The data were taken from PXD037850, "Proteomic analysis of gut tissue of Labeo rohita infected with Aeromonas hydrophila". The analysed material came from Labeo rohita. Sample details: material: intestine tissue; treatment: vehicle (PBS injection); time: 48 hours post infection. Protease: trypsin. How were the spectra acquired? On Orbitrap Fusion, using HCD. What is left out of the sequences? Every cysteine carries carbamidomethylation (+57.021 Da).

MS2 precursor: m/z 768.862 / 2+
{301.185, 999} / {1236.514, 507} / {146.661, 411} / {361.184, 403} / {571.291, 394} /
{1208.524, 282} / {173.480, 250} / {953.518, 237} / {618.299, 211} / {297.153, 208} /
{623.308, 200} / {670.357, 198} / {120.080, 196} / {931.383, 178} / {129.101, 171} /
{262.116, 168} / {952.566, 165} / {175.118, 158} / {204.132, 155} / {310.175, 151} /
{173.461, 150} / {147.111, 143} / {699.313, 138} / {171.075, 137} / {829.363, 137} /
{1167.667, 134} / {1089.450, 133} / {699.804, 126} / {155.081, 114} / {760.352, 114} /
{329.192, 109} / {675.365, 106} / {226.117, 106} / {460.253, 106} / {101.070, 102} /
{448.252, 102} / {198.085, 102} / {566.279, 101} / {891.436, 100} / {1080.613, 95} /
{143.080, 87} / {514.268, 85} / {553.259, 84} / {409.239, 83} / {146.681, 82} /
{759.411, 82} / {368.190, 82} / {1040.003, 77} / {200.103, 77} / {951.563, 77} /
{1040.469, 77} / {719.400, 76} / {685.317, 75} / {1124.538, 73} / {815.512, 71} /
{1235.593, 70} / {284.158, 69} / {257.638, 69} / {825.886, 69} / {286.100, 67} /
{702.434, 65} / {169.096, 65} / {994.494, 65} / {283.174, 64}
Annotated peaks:
- y1 +K, 147.111
- y2 +G, 204.132
- y3 +P, 301.185
- y4 +F, 448.252
- y11, 1235.593
- y11++, 618.299
- b7, 931.383
- b9 +GT, 1089.450
- b10 +F, 1236.514
- y1-H2O, 129.101
- y3-H2O, 283.174
- y3-NH3, 284.158
- a10, 1208.524
- imm(Q), 101.070
- imm(F), 120.080
Proposed peptides: {"WDTQREDGTFPGK": 0.90}
Chemical formula: C67H97N19O23
Theoretical neutral mass: 1535.7005 Da
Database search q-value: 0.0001
Measured neutral mass: 1535.709 Da
Order taken from the database: W1-D2, T3-D7, G8-T9